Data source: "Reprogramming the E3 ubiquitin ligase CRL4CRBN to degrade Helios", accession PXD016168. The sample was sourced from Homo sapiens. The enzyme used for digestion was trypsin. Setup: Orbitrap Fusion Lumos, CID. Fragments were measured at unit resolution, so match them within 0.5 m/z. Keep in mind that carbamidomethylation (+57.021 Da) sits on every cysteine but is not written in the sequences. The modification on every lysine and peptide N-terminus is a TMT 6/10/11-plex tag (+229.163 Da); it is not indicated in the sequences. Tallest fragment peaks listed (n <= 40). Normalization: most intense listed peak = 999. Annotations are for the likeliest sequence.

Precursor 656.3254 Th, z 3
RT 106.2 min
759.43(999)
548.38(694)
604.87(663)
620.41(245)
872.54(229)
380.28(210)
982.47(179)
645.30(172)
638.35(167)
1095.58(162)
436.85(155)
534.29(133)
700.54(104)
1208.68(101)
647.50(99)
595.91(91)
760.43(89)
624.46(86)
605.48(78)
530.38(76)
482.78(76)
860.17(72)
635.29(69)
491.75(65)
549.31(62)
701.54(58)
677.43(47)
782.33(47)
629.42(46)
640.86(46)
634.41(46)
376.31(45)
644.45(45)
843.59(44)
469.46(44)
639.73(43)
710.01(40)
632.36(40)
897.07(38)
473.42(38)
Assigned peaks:
759.43	y6
380.28	y6(2+)
872.54	y7
436.85	y7(2+)
982.47	b7
491.75	b7(2+)
1095.58	b8
548.38	b8(2+)
1208.68	b9
604.87	b9(2+)
710.01	b11(2+)
897.07	b14(2+)
482.78	b7-H2O(2+)
595.91	b9-H2O(2+)
645.30	y11(2+) or y5-NH3
760.43	y6+i
Call: AEM[+15.9949]TCSGILPIDQMR 0.90
PTMs: oxidation on M3
Chemical formula: C78[13C]4H140N21[15N]O27S3
Monoisotopic mass: 1965.9525 Da
Share of listed intensity explained: 69%
Bond coverage: 5 of 14
Protein's organism: Homo sapiens
Order taken from the database: A1-G7, P10-I11, D12-M14